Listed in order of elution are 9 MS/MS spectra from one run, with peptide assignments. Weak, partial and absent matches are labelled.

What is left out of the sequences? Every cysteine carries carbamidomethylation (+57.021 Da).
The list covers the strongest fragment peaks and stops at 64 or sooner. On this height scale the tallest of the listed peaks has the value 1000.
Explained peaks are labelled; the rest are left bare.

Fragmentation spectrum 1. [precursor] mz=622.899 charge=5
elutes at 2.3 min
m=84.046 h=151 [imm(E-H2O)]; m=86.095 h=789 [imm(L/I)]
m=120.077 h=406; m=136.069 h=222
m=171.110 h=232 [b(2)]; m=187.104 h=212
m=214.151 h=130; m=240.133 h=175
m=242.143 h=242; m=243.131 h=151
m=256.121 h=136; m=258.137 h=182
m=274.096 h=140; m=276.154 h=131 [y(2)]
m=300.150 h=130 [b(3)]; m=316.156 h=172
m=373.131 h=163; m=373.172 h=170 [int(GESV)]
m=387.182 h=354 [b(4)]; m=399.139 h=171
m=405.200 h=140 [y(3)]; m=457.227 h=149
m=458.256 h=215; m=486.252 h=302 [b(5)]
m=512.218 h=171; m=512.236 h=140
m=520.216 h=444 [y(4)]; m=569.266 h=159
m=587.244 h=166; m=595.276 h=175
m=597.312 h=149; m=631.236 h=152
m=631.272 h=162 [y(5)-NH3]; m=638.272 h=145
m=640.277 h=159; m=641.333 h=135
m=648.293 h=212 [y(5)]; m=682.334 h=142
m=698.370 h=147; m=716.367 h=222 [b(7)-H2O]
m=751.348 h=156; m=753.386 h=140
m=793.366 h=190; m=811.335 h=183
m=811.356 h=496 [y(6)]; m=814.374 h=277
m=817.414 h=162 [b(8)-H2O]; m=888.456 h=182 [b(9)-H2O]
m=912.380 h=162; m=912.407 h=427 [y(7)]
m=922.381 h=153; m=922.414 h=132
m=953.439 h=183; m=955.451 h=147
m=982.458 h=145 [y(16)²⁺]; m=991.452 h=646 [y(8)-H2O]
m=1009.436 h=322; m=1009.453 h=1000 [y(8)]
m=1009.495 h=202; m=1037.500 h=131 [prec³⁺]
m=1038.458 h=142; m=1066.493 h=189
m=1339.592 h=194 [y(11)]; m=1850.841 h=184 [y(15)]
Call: IGESVFTTAIQICTHLGCIPTYQDEEK (confident)

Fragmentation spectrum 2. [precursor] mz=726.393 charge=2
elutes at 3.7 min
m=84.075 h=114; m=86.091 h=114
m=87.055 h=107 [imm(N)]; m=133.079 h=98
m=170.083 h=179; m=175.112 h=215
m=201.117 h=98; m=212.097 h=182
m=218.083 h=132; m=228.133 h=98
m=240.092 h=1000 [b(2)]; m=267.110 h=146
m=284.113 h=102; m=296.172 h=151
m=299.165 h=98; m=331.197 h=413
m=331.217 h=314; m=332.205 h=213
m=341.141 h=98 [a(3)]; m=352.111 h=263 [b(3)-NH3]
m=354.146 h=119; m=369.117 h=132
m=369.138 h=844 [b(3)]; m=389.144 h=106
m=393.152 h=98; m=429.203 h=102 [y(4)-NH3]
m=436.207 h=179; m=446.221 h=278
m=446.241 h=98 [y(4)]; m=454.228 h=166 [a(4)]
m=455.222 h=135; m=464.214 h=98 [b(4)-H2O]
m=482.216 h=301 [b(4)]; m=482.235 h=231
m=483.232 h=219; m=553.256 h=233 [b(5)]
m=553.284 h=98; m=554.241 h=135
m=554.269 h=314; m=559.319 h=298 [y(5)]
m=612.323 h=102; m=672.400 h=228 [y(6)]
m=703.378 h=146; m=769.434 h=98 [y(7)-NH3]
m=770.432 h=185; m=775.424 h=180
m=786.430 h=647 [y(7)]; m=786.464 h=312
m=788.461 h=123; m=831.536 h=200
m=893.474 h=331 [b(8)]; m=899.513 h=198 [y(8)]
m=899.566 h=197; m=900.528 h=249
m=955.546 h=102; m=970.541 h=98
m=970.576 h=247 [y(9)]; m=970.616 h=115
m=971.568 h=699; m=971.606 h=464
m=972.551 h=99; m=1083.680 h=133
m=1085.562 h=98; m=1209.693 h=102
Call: [-17.0265]-QQEIALNLLDGVR (confident)

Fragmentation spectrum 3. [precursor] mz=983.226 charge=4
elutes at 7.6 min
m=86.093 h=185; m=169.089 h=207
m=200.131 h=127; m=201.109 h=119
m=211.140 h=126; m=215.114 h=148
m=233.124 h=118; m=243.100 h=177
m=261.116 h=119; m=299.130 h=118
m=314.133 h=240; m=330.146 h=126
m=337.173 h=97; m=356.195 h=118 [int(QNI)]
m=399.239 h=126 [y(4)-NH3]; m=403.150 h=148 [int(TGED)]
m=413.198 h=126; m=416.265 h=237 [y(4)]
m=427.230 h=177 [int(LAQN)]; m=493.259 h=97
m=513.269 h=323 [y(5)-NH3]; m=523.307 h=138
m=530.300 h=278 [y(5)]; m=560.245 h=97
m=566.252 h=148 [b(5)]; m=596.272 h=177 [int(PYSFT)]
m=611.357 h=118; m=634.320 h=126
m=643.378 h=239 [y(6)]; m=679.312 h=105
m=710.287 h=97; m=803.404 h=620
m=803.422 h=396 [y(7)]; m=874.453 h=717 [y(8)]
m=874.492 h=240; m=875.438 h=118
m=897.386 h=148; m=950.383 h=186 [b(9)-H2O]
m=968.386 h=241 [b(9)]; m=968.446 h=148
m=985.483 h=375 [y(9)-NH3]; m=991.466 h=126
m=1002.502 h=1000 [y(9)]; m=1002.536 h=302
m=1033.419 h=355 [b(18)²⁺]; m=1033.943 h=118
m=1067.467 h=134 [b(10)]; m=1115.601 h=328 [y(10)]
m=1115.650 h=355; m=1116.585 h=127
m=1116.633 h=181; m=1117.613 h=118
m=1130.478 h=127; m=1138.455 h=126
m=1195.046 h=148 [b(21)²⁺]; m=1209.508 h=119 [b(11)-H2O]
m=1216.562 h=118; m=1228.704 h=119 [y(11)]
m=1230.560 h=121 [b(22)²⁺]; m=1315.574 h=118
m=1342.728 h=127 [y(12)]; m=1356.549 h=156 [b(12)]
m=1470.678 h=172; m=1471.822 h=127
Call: APYSFTGEDVCEIQCHGNPLLAQNILQACLNLGAR (probable)

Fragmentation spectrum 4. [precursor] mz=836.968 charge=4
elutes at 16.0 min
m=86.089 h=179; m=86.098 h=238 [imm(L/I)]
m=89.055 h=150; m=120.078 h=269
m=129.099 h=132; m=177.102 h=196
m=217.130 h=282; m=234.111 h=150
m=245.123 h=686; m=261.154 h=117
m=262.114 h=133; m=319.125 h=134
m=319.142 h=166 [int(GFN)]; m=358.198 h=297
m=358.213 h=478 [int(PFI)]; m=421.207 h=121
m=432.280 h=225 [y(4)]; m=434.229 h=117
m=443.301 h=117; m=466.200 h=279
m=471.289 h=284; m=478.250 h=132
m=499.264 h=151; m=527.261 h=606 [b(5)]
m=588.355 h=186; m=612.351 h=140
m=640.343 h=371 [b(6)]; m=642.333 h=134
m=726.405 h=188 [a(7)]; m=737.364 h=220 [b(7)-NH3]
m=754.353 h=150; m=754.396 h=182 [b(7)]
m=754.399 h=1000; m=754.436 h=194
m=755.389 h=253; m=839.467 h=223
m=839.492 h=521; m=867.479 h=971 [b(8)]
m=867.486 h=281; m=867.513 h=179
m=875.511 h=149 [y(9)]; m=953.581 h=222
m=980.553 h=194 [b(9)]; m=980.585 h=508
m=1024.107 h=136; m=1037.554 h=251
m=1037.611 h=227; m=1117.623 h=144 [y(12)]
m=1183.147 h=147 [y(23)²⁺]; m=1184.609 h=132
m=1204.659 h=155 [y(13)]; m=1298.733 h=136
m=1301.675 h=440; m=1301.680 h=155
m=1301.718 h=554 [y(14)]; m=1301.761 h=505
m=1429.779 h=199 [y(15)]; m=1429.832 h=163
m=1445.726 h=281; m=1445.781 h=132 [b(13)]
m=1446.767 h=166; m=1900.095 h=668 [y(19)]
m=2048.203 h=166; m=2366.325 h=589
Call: NRANALNLIGFNFPFIIKPSNAGSSLGVSVVK (probable)

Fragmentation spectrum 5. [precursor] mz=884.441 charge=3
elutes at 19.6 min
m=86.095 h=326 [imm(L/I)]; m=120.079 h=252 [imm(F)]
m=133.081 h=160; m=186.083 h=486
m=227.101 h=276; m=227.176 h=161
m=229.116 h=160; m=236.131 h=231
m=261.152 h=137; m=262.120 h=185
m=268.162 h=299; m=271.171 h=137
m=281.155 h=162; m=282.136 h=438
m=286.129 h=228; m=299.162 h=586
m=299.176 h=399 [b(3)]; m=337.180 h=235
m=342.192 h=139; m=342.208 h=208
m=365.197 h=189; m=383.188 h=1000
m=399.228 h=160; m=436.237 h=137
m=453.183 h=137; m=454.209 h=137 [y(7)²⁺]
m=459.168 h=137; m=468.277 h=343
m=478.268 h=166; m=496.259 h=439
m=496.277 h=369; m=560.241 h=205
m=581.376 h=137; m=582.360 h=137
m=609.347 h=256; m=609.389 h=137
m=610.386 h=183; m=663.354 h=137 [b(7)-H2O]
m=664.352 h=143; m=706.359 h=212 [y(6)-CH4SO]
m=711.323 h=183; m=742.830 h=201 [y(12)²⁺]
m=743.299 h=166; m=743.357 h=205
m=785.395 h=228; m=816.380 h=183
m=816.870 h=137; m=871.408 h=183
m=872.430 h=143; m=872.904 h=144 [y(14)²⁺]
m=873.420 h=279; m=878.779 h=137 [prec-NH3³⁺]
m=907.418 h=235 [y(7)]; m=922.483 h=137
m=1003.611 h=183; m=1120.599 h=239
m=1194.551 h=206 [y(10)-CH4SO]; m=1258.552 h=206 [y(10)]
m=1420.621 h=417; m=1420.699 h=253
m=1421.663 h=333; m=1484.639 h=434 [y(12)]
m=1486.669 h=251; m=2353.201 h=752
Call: QGLPGLDLIIFPEYSTHGIM[+15.9949]YDR (possible)

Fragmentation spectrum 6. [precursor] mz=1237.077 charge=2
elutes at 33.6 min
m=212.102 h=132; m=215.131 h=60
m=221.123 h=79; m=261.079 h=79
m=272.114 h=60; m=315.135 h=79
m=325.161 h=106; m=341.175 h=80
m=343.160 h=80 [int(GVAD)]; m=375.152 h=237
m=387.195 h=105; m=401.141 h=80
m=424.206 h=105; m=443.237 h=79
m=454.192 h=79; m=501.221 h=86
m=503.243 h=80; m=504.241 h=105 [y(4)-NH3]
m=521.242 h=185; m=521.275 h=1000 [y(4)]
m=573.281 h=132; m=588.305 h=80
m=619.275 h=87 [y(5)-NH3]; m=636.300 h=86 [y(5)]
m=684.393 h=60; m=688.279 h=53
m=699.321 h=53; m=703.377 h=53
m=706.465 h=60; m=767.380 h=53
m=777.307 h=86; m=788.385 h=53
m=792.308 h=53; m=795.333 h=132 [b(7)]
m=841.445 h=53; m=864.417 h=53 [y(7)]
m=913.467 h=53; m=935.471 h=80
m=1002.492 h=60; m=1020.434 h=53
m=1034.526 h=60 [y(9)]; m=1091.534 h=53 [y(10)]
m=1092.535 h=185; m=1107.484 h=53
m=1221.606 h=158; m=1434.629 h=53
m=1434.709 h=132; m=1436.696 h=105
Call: FTLGDM[+15.9949]NMLDVEGVADIDPNYK (likely); FTLGDMNM[+15.9949]LDVEGVADIDPNYK (unlikely)
The site of the modification is ambiguous.

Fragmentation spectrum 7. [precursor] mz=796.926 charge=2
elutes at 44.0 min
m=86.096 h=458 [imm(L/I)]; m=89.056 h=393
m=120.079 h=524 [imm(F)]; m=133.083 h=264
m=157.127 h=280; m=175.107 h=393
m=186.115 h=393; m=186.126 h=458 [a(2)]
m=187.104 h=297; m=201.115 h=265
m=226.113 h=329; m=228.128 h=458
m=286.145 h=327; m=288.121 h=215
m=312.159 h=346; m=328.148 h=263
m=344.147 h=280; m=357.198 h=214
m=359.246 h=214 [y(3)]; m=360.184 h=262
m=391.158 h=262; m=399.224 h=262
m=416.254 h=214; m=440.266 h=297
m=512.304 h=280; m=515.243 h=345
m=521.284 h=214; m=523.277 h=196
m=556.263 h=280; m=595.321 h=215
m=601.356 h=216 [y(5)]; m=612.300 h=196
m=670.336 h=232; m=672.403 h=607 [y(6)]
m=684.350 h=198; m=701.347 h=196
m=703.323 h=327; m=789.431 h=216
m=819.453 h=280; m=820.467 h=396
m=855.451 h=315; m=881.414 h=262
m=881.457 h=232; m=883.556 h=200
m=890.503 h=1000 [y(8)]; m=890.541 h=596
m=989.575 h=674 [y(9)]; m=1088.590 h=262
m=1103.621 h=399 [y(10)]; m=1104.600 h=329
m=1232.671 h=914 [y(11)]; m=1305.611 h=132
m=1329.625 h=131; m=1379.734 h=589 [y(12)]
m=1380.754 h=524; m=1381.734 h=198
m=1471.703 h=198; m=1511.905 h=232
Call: NVFENVAFALEIAR (confident)

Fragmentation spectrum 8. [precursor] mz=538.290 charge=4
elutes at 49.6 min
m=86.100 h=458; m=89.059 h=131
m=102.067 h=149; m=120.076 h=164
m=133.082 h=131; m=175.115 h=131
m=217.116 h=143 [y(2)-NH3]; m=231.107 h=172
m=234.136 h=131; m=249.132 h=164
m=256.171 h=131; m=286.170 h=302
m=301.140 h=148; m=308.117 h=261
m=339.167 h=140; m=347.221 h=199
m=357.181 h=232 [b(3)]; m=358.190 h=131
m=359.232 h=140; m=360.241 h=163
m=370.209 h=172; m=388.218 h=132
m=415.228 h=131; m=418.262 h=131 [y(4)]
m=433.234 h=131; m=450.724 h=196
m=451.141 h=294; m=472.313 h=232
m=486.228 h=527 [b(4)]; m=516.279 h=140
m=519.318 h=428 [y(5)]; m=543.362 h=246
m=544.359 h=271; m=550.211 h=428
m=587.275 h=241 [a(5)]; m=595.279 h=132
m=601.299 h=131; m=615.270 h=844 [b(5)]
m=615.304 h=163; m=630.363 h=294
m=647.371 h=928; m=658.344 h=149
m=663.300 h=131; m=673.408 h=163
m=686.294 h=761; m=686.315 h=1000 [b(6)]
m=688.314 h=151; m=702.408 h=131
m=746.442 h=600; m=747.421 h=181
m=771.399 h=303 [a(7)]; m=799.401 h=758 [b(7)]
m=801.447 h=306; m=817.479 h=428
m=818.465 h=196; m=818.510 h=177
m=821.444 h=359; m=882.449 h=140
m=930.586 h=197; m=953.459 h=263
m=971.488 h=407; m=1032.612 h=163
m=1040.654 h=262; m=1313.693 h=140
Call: REAEEAISAFTLAIETALSK (probable)

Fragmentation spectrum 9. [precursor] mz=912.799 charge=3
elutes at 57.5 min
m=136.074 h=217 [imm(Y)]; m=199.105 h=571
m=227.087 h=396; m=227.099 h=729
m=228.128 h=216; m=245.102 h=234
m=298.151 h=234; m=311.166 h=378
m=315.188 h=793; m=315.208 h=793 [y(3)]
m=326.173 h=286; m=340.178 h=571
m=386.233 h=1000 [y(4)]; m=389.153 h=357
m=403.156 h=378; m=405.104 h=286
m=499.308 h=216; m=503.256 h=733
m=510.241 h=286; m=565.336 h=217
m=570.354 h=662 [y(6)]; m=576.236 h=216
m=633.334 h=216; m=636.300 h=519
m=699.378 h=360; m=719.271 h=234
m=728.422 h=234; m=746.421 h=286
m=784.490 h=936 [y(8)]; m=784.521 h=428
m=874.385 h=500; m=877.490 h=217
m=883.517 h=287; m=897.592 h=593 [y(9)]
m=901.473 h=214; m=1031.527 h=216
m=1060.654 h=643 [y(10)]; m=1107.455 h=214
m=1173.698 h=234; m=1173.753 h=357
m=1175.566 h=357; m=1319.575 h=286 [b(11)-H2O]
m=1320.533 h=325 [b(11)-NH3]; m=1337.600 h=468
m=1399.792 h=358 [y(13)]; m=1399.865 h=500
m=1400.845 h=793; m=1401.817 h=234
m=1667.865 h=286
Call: ENIDCIEYSNVPEIYITLALAPAK (probable)

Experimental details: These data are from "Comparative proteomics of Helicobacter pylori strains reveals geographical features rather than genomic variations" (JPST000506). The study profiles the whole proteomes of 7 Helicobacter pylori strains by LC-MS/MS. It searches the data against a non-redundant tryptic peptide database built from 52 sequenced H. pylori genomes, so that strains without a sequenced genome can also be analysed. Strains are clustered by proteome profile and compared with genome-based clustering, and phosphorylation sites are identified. Sample details: organism: Helicobacter pylori. Digestion was done with trypsin.